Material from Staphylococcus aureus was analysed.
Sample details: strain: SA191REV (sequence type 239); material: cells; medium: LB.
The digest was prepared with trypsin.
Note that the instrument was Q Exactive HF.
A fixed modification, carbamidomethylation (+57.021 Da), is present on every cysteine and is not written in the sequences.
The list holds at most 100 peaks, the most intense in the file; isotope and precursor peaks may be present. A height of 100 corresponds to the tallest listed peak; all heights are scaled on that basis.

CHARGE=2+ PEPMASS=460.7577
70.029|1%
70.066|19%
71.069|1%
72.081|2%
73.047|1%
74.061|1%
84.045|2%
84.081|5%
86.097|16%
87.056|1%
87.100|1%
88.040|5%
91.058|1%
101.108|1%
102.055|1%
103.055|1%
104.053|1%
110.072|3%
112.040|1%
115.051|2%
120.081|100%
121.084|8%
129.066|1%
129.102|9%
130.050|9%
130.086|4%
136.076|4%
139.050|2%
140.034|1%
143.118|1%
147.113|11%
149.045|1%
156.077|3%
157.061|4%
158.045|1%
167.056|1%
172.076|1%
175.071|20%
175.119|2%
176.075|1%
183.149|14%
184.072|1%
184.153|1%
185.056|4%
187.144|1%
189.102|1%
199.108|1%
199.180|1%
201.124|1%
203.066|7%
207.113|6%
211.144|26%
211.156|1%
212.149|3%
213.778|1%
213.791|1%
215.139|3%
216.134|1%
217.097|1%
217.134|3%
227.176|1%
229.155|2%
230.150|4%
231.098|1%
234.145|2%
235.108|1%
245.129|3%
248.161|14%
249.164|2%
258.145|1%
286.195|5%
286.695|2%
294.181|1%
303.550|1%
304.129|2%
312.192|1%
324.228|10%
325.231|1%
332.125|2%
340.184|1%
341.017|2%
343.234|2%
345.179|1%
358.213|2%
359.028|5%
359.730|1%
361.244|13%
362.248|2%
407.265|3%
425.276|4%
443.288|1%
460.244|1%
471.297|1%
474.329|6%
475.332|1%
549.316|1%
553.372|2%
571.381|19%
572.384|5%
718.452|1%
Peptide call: DSFPLLTK, confident
PTMs: none
Error: -0.7 ppm
Intensity explained: 83%
Bond coverage: 6 of 7
Residues whose order the peaks leave open: D1-S2
Fragment annotation:
- Imm-P, 70.066
- Imm-P+i, 71.069
- Imm-T, 74.061
- Imm-K-NH3, 84.081
- Imm-L/I, 86.097
- Imm-L/I+i, 87.100
- a1, 88.040
- Imm-K, 101.108
- Imm-F, 120.081
- Imm-F+i, 121.084
- y1-H2O, 129.102
- y1-NH3, 130.086
- y1, 147.113
- a2, 175.071
- a2+i, 176.075
- internal PL-CO, 183.149
- internal PL-CO+i, 184.153
- b2-H2O, 185.056
- internal LT-CO, 187.144
- internal LL-CO, 199.180
- b2, 203.066
- internal SF-CO, 207.113
- internal PL, 211.144
- internal PL+i, 212.149
- internal LT, 215.139
- internal SF-H2O, 217.097
- internal FP-CO, 217.134
- internal LL, 227.176
- y4-NH3²⁺, 229.155
- y2-H2O, 230.150
- internal SF, 235.108
- internal FP, 245.129
- y2, 248.161
- y2+i, 249.164
- y5²⁺, 286.195
- y5²⁺+i, 286.695
- internal PLL, 324.228
- internal PLL+i, 325.231
- b3-H2O, 332.125
- y3-H2O, 343.234
- internal FPL, 358.213
- y6²⁺, 359.730
- y3, 361.244
- y3+i, 362.248
- internal PLLT, 425.276
- internal FPLL, 471.297
- y4, 474.329
- y4+i, 475.332
- y5-H2O, 553.372
- y5, 571.381
- y5+i, 572.384
- y6, 718.452